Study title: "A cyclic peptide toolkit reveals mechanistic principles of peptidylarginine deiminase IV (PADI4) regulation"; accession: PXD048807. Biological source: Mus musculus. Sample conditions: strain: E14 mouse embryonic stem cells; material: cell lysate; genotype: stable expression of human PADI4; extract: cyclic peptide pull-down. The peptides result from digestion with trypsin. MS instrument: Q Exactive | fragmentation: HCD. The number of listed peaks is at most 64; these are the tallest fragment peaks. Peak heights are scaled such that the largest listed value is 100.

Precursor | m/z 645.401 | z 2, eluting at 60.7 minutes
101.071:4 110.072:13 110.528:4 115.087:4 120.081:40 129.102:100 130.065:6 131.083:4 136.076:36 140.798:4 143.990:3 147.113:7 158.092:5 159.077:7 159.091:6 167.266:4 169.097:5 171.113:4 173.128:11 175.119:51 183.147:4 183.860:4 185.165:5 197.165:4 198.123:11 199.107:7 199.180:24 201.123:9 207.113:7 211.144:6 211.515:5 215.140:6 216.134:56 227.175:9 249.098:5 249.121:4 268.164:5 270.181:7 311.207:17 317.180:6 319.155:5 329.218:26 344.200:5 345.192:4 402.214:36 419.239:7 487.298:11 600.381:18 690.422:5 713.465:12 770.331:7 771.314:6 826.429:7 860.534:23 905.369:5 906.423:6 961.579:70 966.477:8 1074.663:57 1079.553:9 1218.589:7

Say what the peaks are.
[(961.579, "y8"), (1074.663, "y9"), (216.134, "b2"), (175.119, "y1"), (120.081, "imm F"), (329.218, "b3"), (199.180, "int(LL-CO)"), (860.534, "y7"), (600.381, "y5"), (311.207, "b3-H2O"), (713.465, "y6"), (487.298, "y4"), (198.123, "b2-H2O"), (227.175, "int(LL)"), (199.107, "b2-NH3"), (215.140, "int(IT)"), (158.092, "y1-NH3"), (690.422, "b6"), (101.071, "imm Q"), (249.121, "int(TF)")]

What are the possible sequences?
SKITFLLQAIR 99%

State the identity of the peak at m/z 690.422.
For m/z 690.422, the assignment is b6: the first 6 residues (SKITFL), charge 1+.

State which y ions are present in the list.
y1, y4, y5, y6, y7, y8 and y9.